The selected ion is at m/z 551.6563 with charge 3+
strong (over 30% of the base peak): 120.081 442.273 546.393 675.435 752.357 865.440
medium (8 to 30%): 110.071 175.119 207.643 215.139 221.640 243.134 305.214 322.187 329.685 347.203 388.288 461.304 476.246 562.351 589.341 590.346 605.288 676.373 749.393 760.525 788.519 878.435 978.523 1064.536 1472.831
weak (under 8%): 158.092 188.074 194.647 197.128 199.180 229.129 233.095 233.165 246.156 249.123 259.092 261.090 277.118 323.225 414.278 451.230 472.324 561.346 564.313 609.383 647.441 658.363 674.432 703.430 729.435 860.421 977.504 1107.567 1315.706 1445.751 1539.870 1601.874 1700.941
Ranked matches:
1. LK[TMTpro]ELIFEETAR (prob. 99%)
PTMs: a TMTpro tag on K2; Calculated monoisotopic mass: 1651.9470 Da; Precursor error: +0.1 ppm; Backbone bonds with an ion: 10 of 10; Protein match: Mitogen-activated protein kinase 1 (Mapk1, P63086); Protein positions: 341-351; Species: Rattus norvegicus; Observed mass: 1651.947 Da
Ions assigned: F immonium at 120.081, y1-NH3 at 158.092, y1 at 175.119, internal EL-CO at 215.139, y2-NH3 at 229.129, internal EL at 243.134, y2 at 246.156, internal FE-CO at 249.123, internal EE at 259.092, internal FE at 277.118, intact tag at 305.214, y3 at 347.203, y4 at 476.246, b2 at 546.393, internal K[TMTpro]E at 562.351, y5 at 605.288, a3 at 647.441, b3 at 675.435, y6 at 752.357, a4 at 760.525, b4 at 788.519, y7 at 865.440, y8 at 978.523, y9 at 1107.567, y10 at 1539.870

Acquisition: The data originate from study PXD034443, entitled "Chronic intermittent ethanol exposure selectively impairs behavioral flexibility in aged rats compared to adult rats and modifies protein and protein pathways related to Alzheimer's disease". The sample was sourced from Rattus norvegicus. Recorded for this sample: material: hippocampus; time: young adult (8 weeks old at start); tmt mix: ethanol gavage and water gavage rats; fraction: 24. Protein cleavage by trypsin. Tandem mass spectra were obtained on Q Exactive HF.